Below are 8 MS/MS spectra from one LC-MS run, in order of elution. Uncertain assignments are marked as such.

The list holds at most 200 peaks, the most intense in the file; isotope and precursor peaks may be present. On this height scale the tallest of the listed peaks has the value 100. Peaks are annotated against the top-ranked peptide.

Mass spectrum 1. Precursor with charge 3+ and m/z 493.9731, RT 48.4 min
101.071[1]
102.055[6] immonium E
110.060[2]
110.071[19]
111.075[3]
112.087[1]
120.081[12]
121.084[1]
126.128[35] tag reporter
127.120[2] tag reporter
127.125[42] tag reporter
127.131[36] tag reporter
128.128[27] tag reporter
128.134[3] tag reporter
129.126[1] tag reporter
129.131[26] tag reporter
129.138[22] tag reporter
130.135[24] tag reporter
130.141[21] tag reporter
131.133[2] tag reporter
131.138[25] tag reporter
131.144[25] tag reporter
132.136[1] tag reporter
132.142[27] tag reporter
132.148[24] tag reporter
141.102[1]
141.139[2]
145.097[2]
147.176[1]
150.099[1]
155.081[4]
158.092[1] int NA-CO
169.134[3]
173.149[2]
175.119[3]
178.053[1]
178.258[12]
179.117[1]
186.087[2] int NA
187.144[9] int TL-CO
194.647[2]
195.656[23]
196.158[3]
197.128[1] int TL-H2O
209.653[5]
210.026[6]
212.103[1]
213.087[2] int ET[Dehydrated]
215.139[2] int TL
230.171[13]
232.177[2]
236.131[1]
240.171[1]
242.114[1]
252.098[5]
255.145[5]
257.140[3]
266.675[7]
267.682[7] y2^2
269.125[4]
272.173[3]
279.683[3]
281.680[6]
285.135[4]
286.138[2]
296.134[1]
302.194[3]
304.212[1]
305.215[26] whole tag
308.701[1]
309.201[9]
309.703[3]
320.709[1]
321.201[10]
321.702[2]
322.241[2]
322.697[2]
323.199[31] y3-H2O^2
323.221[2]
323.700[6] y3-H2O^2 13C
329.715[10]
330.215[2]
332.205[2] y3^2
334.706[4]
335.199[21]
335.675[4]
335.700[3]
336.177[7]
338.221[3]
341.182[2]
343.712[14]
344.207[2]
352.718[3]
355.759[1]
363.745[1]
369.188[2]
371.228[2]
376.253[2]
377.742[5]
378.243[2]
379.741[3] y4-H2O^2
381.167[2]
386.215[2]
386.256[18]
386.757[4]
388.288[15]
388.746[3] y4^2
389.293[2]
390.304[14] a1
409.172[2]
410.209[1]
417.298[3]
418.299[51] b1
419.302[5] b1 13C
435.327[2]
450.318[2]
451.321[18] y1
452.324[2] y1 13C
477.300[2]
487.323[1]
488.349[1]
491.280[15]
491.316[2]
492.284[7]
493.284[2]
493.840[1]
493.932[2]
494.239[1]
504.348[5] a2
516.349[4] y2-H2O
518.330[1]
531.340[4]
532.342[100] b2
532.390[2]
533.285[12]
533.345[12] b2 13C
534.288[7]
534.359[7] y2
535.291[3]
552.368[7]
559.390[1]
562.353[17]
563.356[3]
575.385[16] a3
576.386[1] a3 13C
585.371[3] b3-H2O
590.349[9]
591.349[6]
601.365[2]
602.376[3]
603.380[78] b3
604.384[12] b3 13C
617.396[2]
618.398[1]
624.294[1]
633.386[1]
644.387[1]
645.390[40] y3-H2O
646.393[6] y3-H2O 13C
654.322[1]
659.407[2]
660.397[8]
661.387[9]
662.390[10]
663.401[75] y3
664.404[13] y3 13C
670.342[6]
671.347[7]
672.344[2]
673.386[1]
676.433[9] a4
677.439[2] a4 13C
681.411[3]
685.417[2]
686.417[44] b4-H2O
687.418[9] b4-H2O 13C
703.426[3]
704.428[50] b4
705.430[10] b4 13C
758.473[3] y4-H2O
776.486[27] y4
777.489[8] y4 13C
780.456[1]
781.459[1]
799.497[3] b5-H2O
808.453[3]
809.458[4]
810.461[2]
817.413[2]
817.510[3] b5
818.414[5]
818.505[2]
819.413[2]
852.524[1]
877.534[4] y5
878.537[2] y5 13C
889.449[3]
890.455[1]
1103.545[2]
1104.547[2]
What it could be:
  [TMTpro]-INATLET[Dehydrated]K[TMTpro], 65%
  [TMTpro]-INATLE[Dehydrated]TK[TMTpro], 20%
Too few site-determining ions to place the modification firmly.

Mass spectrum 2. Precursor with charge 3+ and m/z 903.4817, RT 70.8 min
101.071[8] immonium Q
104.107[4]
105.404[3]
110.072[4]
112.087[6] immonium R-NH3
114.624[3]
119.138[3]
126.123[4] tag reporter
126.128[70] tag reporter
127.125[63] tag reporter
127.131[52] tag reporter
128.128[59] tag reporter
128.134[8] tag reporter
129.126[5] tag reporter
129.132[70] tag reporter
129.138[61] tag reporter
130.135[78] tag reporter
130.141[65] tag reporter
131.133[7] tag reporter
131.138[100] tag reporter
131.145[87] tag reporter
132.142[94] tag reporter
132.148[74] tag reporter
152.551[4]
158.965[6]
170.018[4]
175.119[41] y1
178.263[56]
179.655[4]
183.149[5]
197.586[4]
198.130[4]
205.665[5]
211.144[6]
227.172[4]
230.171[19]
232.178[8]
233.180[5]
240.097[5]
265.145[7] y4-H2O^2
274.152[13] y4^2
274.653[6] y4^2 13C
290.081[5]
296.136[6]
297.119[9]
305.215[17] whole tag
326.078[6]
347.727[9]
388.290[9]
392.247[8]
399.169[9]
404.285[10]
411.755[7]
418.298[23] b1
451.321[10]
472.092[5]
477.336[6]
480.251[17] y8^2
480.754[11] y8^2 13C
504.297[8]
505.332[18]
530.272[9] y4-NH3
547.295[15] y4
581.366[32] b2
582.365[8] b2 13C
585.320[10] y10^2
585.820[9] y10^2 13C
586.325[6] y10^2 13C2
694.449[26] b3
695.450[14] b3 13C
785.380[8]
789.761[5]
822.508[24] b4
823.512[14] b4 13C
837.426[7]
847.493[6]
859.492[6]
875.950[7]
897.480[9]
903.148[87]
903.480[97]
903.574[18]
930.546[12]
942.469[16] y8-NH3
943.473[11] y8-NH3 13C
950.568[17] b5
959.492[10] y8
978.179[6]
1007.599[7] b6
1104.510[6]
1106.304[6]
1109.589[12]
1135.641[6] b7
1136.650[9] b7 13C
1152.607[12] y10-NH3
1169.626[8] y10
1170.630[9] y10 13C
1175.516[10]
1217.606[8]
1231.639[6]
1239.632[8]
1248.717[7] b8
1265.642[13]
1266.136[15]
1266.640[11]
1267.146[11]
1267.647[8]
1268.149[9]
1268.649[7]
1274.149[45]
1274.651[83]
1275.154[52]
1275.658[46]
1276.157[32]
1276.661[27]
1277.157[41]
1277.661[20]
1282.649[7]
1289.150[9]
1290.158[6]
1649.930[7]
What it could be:
  [TMTpro]-LYLQQGQLC[Carbamidomethyl]EPLPSLDESRR selected as M+2, 99%

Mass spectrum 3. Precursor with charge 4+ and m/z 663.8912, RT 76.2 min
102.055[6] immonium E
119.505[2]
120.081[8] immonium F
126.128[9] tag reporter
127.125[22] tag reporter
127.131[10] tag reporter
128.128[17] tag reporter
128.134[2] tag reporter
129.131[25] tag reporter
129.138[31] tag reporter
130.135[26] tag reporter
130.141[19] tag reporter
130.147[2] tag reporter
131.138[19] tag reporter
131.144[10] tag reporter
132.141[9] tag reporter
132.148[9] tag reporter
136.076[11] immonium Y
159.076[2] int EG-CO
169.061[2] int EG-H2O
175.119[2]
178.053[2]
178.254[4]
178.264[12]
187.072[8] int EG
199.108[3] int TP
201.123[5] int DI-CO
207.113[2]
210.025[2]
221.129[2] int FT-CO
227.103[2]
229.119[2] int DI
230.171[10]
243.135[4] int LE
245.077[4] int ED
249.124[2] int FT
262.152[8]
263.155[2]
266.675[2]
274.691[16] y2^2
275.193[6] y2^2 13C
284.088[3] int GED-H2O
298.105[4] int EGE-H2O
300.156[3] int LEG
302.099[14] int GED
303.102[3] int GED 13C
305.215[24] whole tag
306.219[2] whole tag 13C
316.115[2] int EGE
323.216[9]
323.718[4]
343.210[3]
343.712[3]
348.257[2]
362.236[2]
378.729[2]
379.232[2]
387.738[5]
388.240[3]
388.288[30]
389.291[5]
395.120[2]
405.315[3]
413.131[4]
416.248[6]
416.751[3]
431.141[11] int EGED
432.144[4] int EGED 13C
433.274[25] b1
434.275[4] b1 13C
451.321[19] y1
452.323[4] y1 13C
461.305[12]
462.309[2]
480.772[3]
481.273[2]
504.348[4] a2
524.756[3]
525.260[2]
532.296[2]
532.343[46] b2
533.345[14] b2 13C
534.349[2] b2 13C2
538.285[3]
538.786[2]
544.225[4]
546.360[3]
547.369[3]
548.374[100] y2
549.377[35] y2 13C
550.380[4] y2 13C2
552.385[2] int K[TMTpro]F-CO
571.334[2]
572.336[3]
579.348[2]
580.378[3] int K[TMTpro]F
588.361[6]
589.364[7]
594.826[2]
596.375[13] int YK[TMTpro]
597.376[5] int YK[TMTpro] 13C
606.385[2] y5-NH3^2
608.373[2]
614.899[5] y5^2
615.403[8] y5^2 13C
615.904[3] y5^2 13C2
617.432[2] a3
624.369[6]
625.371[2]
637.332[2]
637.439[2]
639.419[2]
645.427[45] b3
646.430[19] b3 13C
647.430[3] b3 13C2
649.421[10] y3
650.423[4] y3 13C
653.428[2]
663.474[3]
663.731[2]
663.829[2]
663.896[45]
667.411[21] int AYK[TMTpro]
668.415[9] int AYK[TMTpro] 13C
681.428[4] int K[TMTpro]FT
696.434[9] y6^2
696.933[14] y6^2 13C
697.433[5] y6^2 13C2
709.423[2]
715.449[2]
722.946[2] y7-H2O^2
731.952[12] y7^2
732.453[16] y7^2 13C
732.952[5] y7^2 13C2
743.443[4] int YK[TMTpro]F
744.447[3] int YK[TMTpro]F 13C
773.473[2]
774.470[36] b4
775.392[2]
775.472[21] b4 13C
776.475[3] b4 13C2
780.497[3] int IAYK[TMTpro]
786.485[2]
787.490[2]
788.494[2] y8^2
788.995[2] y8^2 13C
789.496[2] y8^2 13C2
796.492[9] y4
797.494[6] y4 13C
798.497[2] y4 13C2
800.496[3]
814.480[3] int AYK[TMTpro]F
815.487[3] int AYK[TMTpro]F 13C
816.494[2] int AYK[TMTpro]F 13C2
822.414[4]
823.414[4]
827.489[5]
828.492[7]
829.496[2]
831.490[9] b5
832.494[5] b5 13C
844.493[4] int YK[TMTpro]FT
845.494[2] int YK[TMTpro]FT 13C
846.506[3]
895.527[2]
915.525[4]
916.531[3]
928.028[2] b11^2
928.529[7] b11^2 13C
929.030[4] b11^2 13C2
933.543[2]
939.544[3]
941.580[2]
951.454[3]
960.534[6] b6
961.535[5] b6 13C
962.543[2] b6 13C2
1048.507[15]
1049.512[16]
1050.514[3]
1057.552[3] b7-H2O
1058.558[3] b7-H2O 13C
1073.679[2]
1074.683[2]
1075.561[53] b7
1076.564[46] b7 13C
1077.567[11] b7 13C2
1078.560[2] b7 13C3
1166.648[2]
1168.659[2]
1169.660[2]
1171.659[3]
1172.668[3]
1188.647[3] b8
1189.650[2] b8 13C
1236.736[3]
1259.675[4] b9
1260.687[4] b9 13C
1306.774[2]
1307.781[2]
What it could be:
  [TMTpro]-QVLEGEDIAYK[TMTpro]FTPK[TMTpro] selected as M+2, 99%

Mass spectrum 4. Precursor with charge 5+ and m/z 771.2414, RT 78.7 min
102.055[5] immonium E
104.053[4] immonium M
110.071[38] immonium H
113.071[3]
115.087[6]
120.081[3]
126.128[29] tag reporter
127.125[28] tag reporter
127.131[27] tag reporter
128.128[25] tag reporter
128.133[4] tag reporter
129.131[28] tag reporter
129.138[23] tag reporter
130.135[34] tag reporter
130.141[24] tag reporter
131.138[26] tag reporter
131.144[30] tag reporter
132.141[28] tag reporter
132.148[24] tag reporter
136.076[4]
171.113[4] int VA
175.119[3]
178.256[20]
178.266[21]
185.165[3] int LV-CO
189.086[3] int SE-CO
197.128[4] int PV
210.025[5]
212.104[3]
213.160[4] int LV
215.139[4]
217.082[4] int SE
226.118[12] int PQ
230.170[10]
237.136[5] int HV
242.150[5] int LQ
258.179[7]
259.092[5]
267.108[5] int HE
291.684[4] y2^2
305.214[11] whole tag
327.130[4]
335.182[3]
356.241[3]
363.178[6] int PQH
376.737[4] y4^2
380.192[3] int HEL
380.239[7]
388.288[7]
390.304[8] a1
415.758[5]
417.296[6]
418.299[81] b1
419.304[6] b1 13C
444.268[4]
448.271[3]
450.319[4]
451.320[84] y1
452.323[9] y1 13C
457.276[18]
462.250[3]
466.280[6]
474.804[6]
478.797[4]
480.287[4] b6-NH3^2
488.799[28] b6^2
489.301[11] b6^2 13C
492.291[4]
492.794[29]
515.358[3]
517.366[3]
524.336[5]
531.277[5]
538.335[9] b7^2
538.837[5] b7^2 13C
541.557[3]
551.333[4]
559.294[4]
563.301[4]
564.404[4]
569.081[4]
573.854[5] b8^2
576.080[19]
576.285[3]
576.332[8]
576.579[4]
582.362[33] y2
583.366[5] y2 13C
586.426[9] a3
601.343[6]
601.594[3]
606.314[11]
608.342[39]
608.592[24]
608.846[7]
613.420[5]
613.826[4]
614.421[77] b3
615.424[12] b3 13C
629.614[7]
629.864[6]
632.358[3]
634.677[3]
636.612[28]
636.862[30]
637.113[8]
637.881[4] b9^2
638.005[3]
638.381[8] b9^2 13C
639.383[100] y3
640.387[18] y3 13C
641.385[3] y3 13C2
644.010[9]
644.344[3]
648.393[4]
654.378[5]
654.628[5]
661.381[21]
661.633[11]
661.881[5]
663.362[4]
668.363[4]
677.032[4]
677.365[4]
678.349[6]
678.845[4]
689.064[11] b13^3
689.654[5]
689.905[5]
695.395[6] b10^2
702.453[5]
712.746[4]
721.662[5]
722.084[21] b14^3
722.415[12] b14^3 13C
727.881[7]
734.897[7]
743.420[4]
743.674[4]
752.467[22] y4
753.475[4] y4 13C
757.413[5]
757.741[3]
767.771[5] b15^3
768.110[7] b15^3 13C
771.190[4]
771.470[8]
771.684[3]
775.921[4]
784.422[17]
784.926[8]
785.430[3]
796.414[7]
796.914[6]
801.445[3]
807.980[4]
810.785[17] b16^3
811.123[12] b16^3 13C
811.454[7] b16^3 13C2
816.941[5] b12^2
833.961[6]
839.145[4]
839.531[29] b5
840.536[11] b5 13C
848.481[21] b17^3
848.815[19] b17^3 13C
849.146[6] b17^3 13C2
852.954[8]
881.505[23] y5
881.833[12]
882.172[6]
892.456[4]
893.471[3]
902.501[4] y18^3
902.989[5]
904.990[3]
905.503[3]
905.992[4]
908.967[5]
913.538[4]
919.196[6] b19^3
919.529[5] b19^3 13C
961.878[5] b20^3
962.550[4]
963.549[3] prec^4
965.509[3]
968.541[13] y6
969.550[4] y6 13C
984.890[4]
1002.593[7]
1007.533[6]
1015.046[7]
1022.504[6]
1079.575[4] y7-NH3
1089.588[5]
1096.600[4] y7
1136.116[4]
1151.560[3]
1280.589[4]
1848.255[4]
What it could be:
  [TMTpro]-IPVPQHVAQDQDK[TMTpro]VHELVLQSELGMK[TMTpro] selected as M+1, 99%

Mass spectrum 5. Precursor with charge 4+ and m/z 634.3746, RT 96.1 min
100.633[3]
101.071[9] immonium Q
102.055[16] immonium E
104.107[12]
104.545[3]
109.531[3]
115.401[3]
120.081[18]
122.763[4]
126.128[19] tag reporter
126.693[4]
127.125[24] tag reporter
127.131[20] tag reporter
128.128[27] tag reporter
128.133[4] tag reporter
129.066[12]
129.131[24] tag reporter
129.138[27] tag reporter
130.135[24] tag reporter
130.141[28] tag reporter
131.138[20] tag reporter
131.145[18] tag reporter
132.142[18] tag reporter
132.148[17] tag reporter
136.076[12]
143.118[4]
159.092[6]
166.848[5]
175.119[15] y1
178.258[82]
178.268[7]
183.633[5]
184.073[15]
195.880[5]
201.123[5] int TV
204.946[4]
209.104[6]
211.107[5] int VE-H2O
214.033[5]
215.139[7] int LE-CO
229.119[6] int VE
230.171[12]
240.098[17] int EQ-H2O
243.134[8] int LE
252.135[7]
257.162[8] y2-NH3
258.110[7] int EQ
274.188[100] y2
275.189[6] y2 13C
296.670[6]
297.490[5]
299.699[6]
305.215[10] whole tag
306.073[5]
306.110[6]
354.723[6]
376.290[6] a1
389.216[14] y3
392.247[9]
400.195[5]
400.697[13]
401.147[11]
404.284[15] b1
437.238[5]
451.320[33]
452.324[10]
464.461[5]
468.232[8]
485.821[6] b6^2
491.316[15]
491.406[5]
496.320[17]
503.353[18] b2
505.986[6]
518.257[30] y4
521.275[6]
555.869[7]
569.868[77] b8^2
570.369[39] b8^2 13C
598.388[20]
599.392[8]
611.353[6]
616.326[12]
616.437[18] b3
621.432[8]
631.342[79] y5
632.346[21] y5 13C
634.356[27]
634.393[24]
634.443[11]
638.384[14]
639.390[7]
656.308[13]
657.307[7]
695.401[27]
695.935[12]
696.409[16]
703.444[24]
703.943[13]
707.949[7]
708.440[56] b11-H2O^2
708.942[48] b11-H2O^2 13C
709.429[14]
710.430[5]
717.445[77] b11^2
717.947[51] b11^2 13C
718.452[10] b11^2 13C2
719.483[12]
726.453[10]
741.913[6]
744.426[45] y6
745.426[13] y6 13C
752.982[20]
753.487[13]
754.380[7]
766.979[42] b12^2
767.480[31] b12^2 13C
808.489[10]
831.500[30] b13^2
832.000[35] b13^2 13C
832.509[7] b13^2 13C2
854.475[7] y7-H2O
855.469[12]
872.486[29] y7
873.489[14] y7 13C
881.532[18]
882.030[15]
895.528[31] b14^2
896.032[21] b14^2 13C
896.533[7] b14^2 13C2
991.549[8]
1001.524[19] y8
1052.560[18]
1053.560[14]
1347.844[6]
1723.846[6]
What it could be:
  [TMTpro]-VVLPTRPAPPTVEQILEDVR selected as M+1, 99%

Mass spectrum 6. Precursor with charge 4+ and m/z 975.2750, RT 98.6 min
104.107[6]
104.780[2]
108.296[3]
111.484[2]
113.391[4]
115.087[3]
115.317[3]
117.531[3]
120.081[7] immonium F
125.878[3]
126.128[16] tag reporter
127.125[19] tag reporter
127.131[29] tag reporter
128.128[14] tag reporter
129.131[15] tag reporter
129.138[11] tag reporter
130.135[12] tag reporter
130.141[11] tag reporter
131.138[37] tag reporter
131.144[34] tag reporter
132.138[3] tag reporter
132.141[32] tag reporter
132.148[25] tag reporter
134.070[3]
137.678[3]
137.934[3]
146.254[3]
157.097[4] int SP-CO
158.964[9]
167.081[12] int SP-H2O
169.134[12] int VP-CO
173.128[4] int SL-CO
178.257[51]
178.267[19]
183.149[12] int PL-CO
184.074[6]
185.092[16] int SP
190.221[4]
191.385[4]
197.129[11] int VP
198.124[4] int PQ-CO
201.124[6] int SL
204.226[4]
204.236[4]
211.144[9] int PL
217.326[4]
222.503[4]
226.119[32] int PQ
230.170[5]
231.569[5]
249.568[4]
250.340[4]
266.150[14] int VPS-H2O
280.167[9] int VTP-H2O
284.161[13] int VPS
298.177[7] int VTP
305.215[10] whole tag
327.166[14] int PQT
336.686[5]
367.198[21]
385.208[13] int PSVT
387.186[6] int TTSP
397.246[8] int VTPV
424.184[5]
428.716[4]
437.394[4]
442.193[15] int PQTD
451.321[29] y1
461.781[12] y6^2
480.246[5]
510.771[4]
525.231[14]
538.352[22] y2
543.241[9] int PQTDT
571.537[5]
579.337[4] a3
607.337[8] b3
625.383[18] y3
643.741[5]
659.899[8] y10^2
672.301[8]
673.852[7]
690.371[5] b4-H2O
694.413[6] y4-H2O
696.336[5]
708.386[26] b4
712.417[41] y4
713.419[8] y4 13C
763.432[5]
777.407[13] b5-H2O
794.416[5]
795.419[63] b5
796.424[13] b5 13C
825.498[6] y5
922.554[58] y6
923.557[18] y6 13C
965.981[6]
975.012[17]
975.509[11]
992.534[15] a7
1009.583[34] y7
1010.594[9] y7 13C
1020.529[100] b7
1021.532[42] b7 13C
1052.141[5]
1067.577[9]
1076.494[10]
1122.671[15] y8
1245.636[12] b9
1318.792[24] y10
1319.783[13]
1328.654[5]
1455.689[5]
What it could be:
  [TMTpro]-SNTTSPQPQTDTFSLADVPSVTPVLSPLSSSK[TMTpro] selected as M+1, 90%

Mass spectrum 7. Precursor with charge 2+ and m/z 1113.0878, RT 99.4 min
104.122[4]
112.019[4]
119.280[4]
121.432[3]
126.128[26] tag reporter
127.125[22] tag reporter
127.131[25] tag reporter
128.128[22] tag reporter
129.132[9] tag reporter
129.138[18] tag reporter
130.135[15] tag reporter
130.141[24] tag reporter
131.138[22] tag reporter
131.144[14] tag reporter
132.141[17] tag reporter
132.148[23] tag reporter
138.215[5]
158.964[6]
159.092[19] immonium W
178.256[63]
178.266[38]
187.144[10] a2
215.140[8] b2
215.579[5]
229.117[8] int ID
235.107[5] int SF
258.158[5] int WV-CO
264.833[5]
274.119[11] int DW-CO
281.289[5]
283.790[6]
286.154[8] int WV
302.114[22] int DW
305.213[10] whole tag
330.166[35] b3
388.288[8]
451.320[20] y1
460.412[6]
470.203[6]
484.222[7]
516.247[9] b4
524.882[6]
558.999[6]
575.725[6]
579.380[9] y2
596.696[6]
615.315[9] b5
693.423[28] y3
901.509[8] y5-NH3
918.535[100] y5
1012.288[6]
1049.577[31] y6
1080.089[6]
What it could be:
  TIDWVSFVEVMPQNQK[TMTpro], 99%

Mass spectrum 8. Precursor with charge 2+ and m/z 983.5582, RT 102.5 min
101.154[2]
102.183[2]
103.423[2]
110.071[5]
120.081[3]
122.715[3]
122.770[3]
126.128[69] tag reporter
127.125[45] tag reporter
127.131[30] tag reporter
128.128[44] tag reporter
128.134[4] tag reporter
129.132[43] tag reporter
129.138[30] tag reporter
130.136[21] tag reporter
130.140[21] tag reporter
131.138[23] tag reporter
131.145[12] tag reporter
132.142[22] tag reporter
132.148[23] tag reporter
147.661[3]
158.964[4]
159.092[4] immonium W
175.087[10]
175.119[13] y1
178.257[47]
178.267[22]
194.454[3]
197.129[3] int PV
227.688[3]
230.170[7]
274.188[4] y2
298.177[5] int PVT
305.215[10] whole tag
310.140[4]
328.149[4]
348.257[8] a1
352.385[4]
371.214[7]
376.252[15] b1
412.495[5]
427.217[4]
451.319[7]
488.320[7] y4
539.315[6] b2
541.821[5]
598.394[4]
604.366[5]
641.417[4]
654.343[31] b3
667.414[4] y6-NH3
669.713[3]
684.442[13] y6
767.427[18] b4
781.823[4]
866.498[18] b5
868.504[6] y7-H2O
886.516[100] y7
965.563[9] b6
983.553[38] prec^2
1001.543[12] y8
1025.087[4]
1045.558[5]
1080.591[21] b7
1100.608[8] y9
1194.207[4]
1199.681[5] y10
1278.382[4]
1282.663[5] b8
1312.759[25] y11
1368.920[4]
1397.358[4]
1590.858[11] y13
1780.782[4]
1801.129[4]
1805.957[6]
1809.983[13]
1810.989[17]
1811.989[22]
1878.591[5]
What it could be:
  [TMTpro]-AYDLVVDW[Oxidation]PVTLVR, 90%

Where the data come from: The biological material was derived from Mus musculus. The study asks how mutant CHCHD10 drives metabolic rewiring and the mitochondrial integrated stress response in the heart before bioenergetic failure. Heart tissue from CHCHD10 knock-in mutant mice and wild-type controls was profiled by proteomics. Experimental condition: material: heart. For digestion, trypsin was used. Spectra were acquired by HCD fragmentation; the instrument was Orbitrap Fusion Lumos.